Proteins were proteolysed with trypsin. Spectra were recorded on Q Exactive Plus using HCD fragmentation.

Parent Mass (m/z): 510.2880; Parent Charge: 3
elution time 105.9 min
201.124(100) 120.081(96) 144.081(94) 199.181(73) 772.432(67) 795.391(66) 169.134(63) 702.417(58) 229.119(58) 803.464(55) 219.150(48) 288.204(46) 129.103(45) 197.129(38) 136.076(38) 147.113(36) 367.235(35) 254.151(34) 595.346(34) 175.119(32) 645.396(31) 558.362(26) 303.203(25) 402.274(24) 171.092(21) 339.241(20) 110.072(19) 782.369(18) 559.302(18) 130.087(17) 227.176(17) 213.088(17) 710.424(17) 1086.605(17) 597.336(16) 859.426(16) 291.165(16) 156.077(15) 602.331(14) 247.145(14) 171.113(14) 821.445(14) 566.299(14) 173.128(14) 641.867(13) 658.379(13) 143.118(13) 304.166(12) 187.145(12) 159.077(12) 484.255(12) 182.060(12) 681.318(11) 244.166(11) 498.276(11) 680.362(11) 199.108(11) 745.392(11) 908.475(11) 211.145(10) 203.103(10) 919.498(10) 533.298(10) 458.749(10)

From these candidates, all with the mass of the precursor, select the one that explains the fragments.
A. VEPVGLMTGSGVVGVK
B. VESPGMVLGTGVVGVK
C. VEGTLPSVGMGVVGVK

A fits best. Looking at matched b and y ions, we get 9 for A, 5 for B and 6 for C.

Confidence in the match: confident
Fragment matches: 201.12 a2 | 702.42 y8 | 229.12 b2 | 803.46 y9 | 129.10 y1-H2O | 147.11 y1 | 367.24 int PVGL | 254.15 int PVG | 595.35 b6 | 645.40 y7 | 558.36 y6 | 303.20 y3 | 402.27 y4 | 130.09 y1-NH3 | 1086.61 y12-H2O | 641.87 y14-H2O++ | 498.28 int PVGLM | 458.75 y10-H2O++